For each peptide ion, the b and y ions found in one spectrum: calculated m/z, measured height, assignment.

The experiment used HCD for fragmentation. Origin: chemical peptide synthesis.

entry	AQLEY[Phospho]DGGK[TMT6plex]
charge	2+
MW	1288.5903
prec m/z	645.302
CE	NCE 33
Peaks
"200.103","999" (b2)
"313.187","270" (b3)
"376.276","210" (y1)
"433.297","170" (y2)
"442.230","90" (b4)
"489.213","110" (y6^2)
"490.319","579" (y3)
"545.755","649" (y7^2)
"605.346","619" (y4)
"685.259","60" (b5)
"848.375","729" (y5)
"977.418","320" (y6)
"1090.502","350" (y7)

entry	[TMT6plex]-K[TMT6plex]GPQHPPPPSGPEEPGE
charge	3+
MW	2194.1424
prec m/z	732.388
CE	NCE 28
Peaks
"148.060","10" (y1)
"205.082","50" (y2)
"302.135","999" (y3)
"431.177","30" (y4)
"503.814","230" (b5^2)
"552.340","30" (b6^2)
"600.866","10" (b7^2)
"657.273","20" (y6)
"714.294","10" (y7)
"741.435","50" (b10^2)
"769.946","80" (b11^2)
"882.994","110" (b13^2)
"947.515","839" (b14^2)
"1006.620","100" (b5)
"1189.537","20" (y12)

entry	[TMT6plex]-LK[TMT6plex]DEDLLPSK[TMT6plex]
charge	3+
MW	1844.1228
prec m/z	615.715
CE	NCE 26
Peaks
"280.684","130" (y3^2)
"337.226","20" (y4^2)
"350.760","10" (b2^2)
"376.276","30" (y1)
"408.273","250" (b3^2)
"463.308","40" (y2)
"472.794","60" (b4^2)
"530.308","529" (b5^2)
"560.361","679" (y3)
"586.850","370" (b6^2)
"643.392","999" (b7^2)
"673.445","70" (y4)
"691.918","10" (b8^2)
"735.434","10" (b9^2)
"786.529","150" (y5)
"901.556","20" (y6)
"1030.598","70" (y7)
"1172.693","30" (b6)
"1285.777","50" (b7)

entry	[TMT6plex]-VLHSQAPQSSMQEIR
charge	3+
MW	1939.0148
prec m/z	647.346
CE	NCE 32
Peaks
"175.119","80" (y1)
"288.203","150" (y2)
"290.194","210" (b3^2)
"329.239","60" (b1)
"333.710","190" (b4^2)
"397.740","739" (b5^2)
"417.246","30" (y3)
"433.258","669" (b6^2)
"442.323","230" (b2)
"481.785","40" (b7^2)
"489.737","10" (y8^2)
"538.264","529" (y9^2)
"545.304","60" (y4)
"545.814","90" (b8^2)
"573.782","60" (y10^2)
"579.382","220" (b3)
"589.330","20" (b9^2)
"666.414","160" (b4)
"676.345","60" (y5)
"698.366","10" (b11^2)
"749.857","10" (y13^2)
"762.396","10" (b12^2)
"763.377","170" (y6)
"794.472","230" (b5)
"826.917","20" (b13^2)
"850.409","450" (y7)
"865.509","350" (b6)
"978.467","200" (y8)
"1075.520","999" (y9)
"1146.557","200" (y10)
"1274.616","20" (y11)
"1361.648","20" (y12)

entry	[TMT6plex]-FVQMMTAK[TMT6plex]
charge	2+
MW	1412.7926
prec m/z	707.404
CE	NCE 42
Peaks
"376.276","619" (y1)
"377.239","999" (b1)
"447.313","330" (y2)
"476.307","519" (b2)
"548.361","330" (y3)
"604.366","689" (b3)
"679.401","260" (y4)
"735.406","310" (b4)
"810.442","190" (y5)
"866.447","140" (b5)
"938.500","110" (y6)
"967.494","80" (b6)
"1037.568","90" (y7)
"1038.531","40" (b7)

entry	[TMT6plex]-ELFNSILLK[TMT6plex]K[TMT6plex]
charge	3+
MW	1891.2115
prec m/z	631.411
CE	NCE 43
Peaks
"359.213","999" (b1)
"367.270","40" (y2^2)
"376.276","629" (y1)
"423.812","60" (y3^2)
"472.297","669" (b2)
"480.355","100" (y4^2)
"536.897","50" (y5^2)
"580.413","60" (y6^2)
"619.365","440" (b3)
"637.434","70" (y7^2)
"710.968","80" (y8^2)
"733.408","490" (b4)
"733.534","220" (y2)
"758.979","50" (b9^2)
"767.510","50" (y9^2)
"820.440","579" (b5)
"846.618","210" (y3)
"933.524","320" (b6)
"959.702","230" (y4)
"1046.608","290" (b7)
"1072.786","60" (y5)
"1159.692","100" (b8)
"1273.861","50" (y7)

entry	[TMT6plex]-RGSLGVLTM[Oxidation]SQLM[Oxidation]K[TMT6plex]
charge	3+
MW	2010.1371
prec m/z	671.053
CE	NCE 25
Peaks
"318.701","166" (y3^2)
"376.276","416" (y1)
"400.253","166" (b6^2)
"426.247","166" (y5^2)
"456.795","250" (b7^2)
"499.764","83" (y6^2)
"507.319","333" (b8^2)
"523.311","583" (y2)
"550.288","166" (y7^2)
"580.837","333" (b9^2)
"606.830","83" (y8^2)
"624.353","333" (b10^2)
"636.395","583" (y3)
"688.382","999" (b11^2)
"744.924","749" (b12^2)
"764.454","166" (y4)
"799.499","166" (b6)
"818.442","250" (b13^2)
"851.486","333" (y5)
"912.583","166" (b7)
"998.521","83" (y6)
"1013.630","83" (b8)

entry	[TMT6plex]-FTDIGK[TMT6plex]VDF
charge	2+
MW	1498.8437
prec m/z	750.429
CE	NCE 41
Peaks
"377.239","210" (b1)
"478.286","100" (b2)
"560.842","130" (b6^2)
"593.313","999" (b3)
"610.376","50" (b7^2)
"667.890","210" (b8^2)
"706.397","170" (b4)
"737.440","40" (y4)
"763.419","140" (b5)
"794.461","200" (y5)
"907.545","210" (y6)
"1022.572","70" (y7)
"1123.620","110" (y8)

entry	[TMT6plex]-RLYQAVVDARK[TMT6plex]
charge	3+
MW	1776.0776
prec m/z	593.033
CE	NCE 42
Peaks
"266.692","20" (y2^2)
"302.211","999" (y3^2)
"359.724","20" (y4^2)
"376.276","220" (y1)
"386.271","70" (b1)
"395.742","50" (b4^2)
"431.261","80" (b5^2)
"480.795","70" (b6^2)
"494.311","10" (y7^2)
"530.329","30" (b7^2)
"558.340","10" (y8^2)
"587.843","70" (b8^2)
"603.414","50" (y3)
"623.361","10" (b9^2)
"639.872","20" (y9^2)
"662.419","30" (b3)
"696.414","40" (y10^2)
"701.412","80" (b10^2)
"718.441","10" (y4)
"790.477","30" (b4)
"817.509","20" (y5)
"861.514","40" (b5)
"960.583","30" (b6)
"987.615","10" (y7)
"1059.651","20" (b7)
"1174.678","200" (b8)
"1245.715","10" (b9)

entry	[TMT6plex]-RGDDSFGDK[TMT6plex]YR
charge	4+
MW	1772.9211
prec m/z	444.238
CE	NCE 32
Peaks
"175.119","222" (y1)
"193.639","44" (b1^2)
"279.664","688" (b3^2)
"337.177","999" (b4^2)
"338.182","67" (y2)
"348.224","666" (y3^2)
"380.693","111" (b5^2)
"405.737","44" (y4^2)
"434.248","466" (y5^2)
"454.227","44" (b6^2)
"479.589","400" (b9^3)
"482.738","111" (b7^2)
"507.782","333" (y6^2)
"533.944","311" (b10^3)
"540.251","866" (b8^2)
"551.298","821" (y7^2)
"608.812","355" (y8^2)
"666.325","22" (y9^2)
"694.836","44" (y10^2)
"718.880","44" (b9^2)

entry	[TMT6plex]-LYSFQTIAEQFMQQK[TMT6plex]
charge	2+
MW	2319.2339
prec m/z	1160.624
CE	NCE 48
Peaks
"343.254","999" (b1)
"376.276","270" (y1)
"504.334","140" (y2)
"506.318","480" (b2)
"593.350","490" (b3)
"632.393","70" (y3)
"740.418","210" (b4)
"763.433","40" (y4)
"868.477","260" (b5)
"910.502","20" (y5)
"969.524","140" (b6)
"1082.608","20" (b7)
"1153.646","30" (b8)

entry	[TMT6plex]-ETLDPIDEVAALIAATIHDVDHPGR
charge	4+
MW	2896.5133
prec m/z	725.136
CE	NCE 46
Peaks
"175.119","80" (y1)
"232.140","20" (y2)
"329.193","150" (y3)
"359.213","80" (b1)
"460.260","140" (b2)
"466.252","470" (y4)
"466.720","60" (y8^2)
"573.345","130" (b3)
"581.279","40" (y5)
"609.305","10" (y11^2)
"644.823","10" (y12^2)
"680.347","90" (y6)
"688.371","999" (b4)
"785.424","110" (b5)
"795.374","80" (y7)
"898.508","70" (b6)
"932.433","110" (y8)
"1013.535","100" (b7)
"1045.517","30" (y9)
"1142.578","70" (b8)
"1146.565","30" (y10)
"1217.602","30" (y11)
"1288.639","40" (y12)
"1401.723","20" (y13)

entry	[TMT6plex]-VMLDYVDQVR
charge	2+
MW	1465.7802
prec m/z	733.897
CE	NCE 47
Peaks
"175.119","839" (y1)
"274.187","140" (y2)
"329.239","639" (b1)
"402.246","789" (y3)
"460.279","440" (b2)
"517.273","60" (y4)
"573.363","130" (b3)
"616.341","30" (y5)
"688.390","999" (b4)
"779.405","290" (y6)
"851.453","180" (b5)
"894.432","40" (y7)
"950.522","20" (b6)
"1007.516","10" (y8)
"1065.549","50" (b7)
"1138.556","30" (y9)

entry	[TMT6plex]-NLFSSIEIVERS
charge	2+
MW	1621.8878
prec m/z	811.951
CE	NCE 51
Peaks
"262.151","150" (y2)
"344.213","999" (b1)
"391.194","30" (y3)
"457.297","599" (b2)
"490.262","40" (y4)
"603.346","60" (y5)
"604.366","350" (b3)
"691.398","310" (b4)
"778.430","340" (b5)
"845.473","30" (y7)
"891.514","70" (b6)
"932.505","30" (y8)
"1020.556","60" (b7)